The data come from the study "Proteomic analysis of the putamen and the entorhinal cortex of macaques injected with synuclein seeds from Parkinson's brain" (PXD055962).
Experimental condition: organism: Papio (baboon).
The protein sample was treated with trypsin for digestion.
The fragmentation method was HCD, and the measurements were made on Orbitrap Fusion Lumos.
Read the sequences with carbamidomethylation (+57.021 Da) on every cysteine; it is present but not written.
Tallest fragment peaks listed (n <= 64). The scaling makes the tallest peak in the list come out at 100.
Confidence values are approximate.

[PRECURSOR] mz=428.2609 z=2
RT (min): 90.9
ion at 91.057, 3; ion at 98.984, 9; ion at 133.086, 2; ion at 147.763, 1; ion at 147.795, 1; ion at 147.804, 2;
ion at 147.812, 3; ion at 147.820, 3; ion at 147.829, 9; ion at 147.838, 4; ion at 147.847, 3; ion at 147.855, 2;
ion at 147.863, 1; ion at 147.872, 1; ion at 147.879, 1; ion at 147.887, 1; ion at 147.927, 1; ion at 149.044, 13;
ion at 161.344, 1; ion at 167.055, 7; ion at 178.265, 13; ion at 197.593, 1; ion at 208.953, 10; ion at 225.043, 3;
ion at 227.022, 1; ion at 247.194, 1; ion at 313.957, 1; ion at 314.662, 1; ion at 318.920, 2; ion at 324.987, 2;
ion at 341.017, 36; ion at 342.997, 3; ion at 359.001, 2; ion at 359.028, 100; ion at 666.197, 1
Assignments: none made
Top candidate: RTVVPQR
Confidence: tentative
Measured neutral mass: 854.507 Da